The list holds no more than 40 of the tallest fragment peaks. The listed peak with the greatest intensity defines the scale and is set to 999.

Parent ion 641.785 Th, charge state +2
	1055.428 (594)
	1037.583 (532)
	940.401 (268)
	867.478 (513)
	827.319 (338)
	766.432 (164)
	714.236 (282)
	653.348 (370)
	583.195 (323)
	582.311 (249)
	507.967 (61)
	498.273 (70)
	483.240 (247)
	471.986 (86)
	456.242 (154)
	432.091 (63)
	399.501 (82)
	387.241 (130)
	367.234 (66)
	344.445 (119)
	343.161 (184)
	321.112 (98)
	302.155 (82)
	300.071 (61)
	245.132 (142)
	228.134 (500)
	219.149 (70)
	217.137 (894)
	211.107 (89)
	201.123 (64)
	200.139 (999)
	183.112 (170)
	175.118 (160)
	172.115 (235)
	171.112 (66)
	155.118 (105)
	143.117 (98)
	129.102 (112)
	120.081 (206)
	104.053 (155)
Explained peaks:
175.118  y1 +R
583.195  y4 +GC[+119.0041]E
714.236  y5 +M
827.319  y6 +I
940.401  y7 +L
1055.428  y8 +D
228.134  b2 +NL
343.161  b3 +D
456.242  b4 +L
211.107  b2-NH3
200.139  a2
217.137  int. IM-CO
245.132  int. IM
302.155  int. IMG
104.053  M immonium
Candidate sequences:
1) NLDLIMGC[+119.0041]ER, fairly high, 85%
Mods: cysteinylation on C8 | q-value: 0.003 | Source protein: Septum site-determining protein MinD (minD, P0AEZ5) | Residues: 45-54 | Precursor neutral mass: 1281.555 Da | Order not fixed by the main ion series: N1-L2, G7-E9

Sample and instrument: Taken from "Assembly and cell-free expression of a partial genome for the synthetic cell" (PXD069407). Experimental condition: material: cell-free expression reaction (PURE system); time: 16 h at 37 °C; extract: tryptic digest. The protein sample was treated with trypsin for digestion. Data acquired on Q Exactive.